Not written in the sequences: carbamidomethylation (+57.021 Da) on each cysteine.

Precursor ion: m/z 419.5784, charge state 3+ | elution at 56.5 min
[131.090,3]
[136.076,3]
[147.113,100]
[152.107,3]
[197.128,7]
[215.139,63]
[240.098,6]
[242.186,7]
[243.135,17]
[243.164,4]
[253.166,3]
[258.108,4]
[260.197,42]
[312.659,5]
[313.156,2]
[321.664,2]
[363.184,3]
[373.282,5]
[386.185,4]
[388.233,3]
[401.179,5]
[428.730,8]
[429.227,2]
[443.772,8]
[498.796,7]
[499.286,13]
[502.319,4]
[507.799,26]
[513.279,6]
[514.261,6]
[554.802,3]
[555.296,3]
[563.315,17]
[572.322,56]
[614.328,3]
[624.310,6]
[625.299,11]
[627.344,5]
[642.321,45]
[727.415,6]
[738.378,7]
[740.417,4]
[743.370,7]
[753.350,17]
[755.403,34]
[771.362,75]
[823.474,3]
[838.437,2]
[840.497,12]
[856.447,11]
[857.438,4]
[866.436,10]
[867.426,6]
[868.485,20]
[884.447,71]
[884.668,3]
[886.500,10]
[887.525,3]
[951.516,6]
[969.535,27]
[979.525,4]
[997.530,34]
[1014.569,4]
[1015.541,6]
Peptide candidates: {"LEQLRDEILK": 0.99}
Monoisotopic mass: 1255.7136 Da
Matched intensity: 66%
Backbone bonds with an ion: 7 of 9
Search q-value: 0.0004
Protein: RNA polymerase-binding transcription factor DksA (dksA, Q1LS64)
Location: 123-132
Order not shown by the fragments: L4-D6
Peak identities: 147.11 is y1, 215.14 is a2, 240.10 is int. EQ-H2O, 242.19 is y2-H2O, 243.14 is b2, 258.11 is int. EQ, 260.20 is y2, 373.28 is y3, 401.18 is int. RDE, 443.77 is y7++, 498.80 is y8-H2O++, 499.29 is y8-NH3++, 502.32 is y4, 507.80 is y8++, 513.28 is int. QLRD, 514.26 is int. LRDE, 563.32 is y9-H2O++, 572.32 is y9++, 738.38 is b6-NH3, 755.40 is b6, 856.45 is a7, 866.44 is b7-H2O, 867.43 is b7-NH3, 884.45 is b7, 969.54 is a8, 979.53 is b8-H2O, 997.53 is b8

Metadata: Sample species: Cupriavidus metallidurans CH34. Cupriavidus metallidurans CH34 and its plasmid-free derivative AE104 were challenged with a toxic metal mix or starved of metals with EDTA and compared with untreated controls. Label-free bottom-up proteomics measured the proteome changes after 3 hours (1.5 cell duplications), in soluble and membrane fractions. Conditions of this sample: medium: Tris-buffered mineral salt medium with sodium gluconate. The digestion used trypsin. Fragment spectra were generated by HCD and measured on Orbitrap Exploris 480.